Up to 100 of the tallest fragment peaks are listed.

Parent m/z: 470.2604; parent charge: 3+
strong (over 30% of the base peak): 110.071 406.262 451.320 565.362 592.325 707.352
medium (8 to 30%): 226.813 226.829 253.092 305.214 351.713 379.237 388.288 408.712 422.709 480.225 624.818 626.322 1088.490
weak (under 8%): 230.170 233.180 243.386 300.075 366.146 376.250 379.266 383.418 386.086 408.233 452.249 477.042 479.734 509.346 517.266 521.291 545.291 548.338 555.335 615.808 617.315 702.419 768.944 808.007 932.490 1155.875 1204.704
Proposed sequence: (tmtpro)-ATDDHNK(tmtpro) (99%)
Mods: a TMTpro tag on the N-terminus and a TMTpro tag on K7
Elemental formula: C47[13C]14H99N13[15N]4O20
Theoretical neutral mass: 1407.7603 Da
Mass error: -0.7 ppm
Annotated peaks: {"immonium H": 110.071, "DH internal": 253.092, "cleaved tag": 305.214, "y3++": 351.713, "b1": 376.250, "b5++": 422.709, "y1": 451.320, "b6++": 479.734, "y6++": 517.266, "y2-NH3": 548.338, "y2": 565.362, "b3": 592.325, "y3": 702.419, "b4": 707.352}

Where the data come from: Digestion: trypsin. What were the spectra measured on? Orbitrap Fusion Lumos.